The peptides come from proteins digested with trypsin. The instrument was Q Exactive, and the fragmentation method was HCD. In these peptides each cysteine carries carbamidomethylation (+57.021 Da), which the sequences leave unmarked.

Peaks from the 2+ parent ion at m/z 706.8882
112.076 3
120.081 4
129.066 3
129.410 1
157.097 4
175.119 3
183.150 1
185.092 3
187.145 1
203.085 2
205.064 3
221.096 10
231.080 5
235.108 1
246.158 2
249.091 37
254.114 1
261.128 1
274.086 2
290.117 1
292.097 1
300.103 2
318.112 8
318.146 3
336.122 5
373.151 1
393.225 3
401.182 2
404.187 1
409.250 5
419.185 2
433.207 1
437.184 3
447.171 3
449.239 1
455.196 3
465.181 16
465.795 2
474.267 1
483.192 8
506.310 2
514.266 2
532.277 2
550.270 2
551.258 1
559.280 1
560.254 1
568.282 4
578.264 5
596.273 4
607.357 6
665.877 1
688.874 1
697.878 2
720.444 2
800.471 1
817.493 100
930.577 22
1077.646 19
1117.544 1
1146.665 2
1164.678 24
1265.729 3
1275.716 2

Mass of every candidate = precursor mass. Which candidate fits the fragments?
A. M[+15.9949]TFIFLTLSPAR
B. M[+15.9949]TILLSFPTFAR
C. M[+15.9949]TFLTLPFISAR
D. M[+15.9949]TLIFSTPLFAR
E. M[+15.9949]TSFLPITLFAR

E: M[+15.9949]TSFLPITLFAR.

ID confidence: near certain
Identified fragments:
175.119,y1
246.158,y2
393.225,y3
506.310,y4
607.357,y5
720.444,y6
817.493,y7
409.250,y7 2+
930.577,y8
465.795,y8 2+
1077.646,y9
1164.678,y10
1265.729,y11
249.091,b2
336.122,b3
483.192,b4
596.273,b5
800.471,y7-NH3
1146.665,y10-H2O
185.092,b2-CH4SO
231.080,b2-H2O
318.112,b3-H2O
465.181,b4-H2O
532.277,b5-CH4SO
578.264,b5-H2O
221.096,a2
455.196,a4
568.282,a5
697.878,precursor-H2O 2+
235.108,internal SF
449.239,internal TSFL
120.081,imm. F